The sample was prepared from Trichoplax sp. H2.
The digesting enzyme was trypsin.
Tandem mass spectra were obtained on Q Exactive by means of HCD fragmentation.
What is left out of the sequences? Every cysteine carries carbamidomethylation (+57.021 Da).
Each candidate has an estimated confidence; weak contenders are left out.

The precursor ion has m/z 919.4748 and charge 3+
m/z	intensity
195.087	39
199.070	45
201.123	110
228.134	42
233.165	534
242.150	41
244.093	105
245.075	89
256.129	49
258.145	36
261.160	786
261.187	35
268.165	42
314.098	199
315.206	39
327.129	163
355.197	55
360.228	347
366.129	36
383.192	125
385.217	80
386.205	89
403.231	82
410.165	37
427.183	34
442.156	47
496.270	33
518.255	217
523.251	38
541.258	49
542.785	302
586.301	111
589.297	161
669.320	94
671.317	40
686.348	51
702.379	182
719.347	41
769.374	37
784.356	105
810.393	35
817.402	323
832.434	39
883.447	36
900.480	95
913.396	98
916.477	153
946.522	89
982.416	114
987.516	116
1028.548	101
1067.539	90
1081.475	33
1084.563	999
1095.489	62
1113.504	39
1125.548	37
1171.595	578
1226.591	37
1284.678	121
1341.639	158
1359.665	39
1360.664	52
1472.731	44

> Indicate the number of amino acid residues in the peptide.
Its length is 25 residues.

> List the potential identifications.
FIVPNDTIQDESLLSPAVDLADQQK
Reliability: confident

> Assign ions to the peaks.
201.123  SL internal
233.165  a2
242.150  IQ internal
244.093  QD internal
245.075  DE internal
256.129  SPA internal
258.145  y2-NH3
261.160  b2
268.165  PAV internal
327.129  PND internal
355.197  SPAV internal
360.228  b3
383.192  PAVD internal
385.217  y3-H2O
386.205  y3-NH3
403.231  y3
518.255  y4
541.258  PNDTI internal
542.785  y10++
586.301  y11++
589.297  y5
669.320  b6-NH3
686.348  b6
702.379  y6
769.374  b7-H2O
817.402  y7
883.447  b8-NH3
900.480  b8
916.477  y8
987.516  y9
1028.548  b9
1067.539  y10-NH3
1084.563  y10
1125.548  b10-H2O
1171.595  y11
1284.678  y12
1341.639  b12-H2O
1359.665  b12
1360.664  b12 13C
1472.731  b13

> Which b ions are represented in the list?
b2, b3, b6, b8, b9, b12 and b13.

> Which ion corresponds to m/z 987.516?
m/z: 987.516 | Ion: y9 | Description: the last 9 residues (AVDLADQQK), charge 1+

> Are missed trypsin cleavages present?
Count: 0.